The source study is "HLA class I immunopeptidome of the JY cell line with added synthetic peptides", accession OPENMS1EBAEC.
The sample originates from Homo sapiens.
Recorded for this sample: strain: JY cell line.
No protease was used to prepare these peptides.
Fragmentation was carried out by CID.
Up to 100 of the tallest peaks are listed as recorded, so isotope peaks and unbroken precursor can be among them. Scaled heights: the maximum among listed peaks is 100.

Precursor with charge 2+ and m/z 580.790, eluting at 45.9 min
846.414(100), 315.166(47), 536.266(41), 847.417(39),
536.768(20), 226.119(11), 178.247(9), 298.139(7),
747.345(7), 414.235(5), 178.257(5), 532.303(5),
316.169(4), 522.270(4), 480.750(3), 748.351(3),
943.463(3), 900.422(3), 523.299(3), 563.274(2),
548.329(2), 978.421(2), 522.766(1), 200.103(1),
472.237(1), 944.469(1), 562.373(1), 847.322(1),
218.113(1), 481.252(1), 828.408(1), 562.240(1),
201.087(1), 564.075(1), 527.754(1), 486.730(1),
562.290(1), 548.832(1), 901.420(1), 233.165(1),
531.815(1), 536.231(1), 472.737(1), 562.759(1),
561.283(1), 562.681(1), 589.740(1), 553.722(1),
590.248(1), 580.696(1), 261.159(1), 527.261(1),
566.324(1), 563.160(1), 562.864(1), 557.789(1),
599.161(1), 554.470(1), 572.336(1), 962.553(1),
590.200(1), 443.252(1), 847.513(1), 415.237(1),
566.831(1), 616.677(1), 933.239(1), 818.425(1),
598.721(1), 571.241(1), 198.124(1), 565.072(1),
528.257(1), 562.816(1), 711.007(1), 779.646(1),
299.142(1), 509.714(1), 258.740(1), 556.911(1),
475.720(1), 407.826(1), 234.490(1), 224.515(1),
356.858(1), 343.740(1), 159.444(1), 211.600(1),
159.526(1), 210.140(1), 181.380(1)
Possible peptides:
- FIYHGEVPQA, almost certain, 99%
Chemical formula: C55H77N13O15 | Monoisotopic mass: 1159.5662 Da | Intensity explained: 84% | Backbone bonds with an ion: 6 of 9 | From protein: MHC class II transactivator (CIITA, P33076) | Residues whose order the peaks leave open: F1-I2, Y3-H4, G5-E6
Fragment assignments: 846.414 b(7), 315.166 y(3), 536.266 b(9)++, 847.417 b(7) M+1, 536.768 b(9)++ M+1, 226.119 PQ internal, 298.139 y(3)-NH3, 747.345 b(6), 414.235 y(4), 316.169 y(3) M+1, 748.351 b(6) M+1, 943.463 b(8), 900.422 y(8), 200.103 y(2)-H2O, 472.237 b(8)++, 944.469 b(8) M+1, 218.113 y(2), 828.408 b(7)-H2O, 201.087 y(2)-NH3, 527.754 b(9)-NH3++, 901.420 y(8) M+1, 233.165 a(2), 472.737 b(8)++ M+1, 561.283 b(4), 261.159 b(2), 527.261 b(9)-H2O++, 415.237 y(4) M+1, 818.425 a(7), 198.124 PQ-CO internal, 528.257 b(9)-NH3++ M+1, 299.142 y(3)-NH3 M+1